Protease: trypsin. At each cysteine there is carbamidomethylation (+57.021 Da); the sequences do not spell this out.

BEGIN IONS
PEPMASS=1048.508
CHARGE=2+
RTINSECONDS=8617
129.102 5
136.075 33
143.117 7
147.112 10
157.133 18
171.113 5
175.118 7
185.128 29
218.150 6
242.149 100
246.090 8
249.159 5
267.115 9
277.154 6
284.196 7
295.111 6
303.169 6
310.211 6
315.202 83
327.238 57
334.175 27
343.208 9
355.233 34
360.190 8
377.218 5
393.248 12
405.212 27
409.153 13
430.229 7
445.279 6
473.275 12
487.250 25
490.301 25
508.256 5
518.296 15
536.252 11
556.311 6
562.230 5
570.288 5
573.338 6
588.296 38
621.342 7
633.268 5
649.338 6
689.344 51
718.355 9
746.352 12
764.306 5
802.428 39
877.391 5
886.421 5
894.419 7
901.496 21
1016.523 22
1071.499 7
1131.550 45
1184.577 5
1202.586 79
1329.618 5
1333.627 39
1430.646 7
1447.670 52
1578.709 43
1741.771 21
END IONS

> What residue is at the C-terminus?
Lysine, written K.

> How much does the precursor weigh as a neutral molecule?
2095.001 Da, from (m/z − 1.00728) × 2.

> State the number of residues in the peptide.
Residue count: 20.

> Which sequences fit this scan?
ALGLYMNMADDVLTTGDPAK [0.99]

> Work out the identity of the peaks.
y1-H2O (129.102), imm(Y) (136.075), LG-CO internal (143.117), y1 (147.112), a2 (157.133), LG internal (171.113), b2 (185.128), y2 (218.150), b3 (242.149), MN internal (246.090), LY-CO internal (249.159), YM-CO internal (267.115), LY internal (277.154), LGL internal (284.196), YM internal (295.111), y3 (315.202), a4 (327.238), GLY internal (334.175), b4 (355.233), YMN internal (409.153), y4 (430.229), y5 (487.250), a5 (490.301), b5 (518.296), y6-H2O (570.288), y6 (588.296), a6 (621.342), b6 (649.338), y7 (689.344), b7-NH3 (746.352), y8 (802.428), b8-NH3 (877.391), b8 (894.419), y9 (901.496), y10 (1016.523), y11 (1131.550), y12-H2O (1184.577), y12 (1202.586), y13 (1333.627), y14-NH3 (1430.646), y14 (1447.670), y15 (1578.709), y16 (1741.771)